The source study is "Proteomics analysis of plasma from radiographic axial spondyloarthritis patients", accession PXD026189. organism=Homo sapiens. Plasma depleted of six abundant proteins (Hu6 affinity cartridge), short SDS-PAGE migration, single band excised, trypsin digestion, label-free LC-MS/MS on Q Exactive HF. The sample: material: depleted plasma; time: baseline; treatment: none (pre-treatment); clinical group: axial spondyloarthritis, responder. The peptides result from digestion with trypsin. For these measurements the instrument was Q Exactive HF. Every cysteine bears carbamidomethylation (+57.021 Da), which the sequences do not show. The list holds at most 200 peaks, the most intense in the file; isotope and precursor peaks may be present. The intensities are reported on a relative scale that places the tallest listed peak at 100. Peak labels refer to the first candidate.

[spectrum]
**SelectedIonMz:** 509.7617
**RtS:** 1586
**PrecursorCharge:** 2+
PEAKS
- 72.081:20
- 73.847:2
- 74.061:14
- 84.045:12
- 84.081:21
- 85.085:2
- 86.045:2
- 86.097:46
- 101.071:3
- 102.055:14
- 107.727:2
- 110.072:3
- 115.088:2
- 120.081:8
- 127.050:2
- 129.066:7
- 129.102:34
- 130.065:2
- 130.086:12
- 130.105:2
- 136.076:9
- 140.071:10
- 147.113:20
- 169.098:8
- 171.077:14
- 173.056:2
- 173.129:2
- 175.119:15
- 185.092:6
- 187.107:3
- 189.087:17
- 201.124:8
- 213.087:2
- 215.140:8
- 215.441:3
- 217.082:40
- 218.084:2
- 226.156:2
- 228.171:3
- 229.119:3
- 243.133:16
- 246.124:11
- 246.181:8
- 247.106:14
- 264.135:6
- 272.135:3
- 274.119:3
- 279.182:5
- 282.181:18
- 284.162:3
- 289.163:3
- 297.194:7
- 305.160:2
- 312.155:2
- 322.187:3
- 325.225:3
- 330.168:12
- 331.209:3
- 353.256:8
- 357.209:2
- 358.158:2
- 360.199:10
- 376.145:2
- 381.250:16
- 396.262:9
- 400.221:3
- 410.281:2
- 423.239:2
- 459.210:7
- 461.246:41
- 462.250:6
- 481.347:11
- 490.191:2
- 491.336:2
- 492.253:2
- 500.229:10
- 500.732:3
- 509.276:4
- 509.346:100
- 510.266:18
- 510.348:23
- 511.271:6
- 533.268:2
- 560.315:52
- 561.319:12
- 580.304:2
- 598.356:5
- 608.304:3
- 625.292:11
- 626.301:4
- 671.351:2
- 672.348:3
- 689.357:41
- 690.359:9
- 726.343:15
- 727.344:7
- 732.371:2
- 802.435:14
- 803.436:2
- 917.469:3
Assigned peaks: 175.119 = y1 +R, 289.163 = y2 +N, 360.199 = y3 +A, 461.246 = y4 +T, 560.315 = y5 +V, 689.357 = y6 +E, 802.435 = y7 +L, 917.469 = y8 +D, 217.082 = b2 +TD, 330.168 = b3 +L, 459.210 = b4 +E, 272.135 = y2-NH3, 671.351 = y6-H2O, 312.155 = b3-H2O, 74.061 = a1, 189.087 = a2, 173.129 = int VT-CO, 201.124 = int VT, 215.140 = int LE-CO, 229.119 = int DL, 243.133 = int LE, 358.158 = int DLE, 72.081 = immonium V, 84.045 = immonium E-H2O, 86.097 = immonium L/I, 102.055 = immonium E, 218.084 = b2 isotope, 462.250 = y4 isotope, 561.319 = y5 isotope, 690.359 = y6 isotope, 803.436 = y7 isotope
Proposed sequence: TDLEVTANR
P(correct): 99%
Molecular formula: C41H71N13O17; Precursor mass error: -0.2 ppm; Termini: one end was not made by the enzyme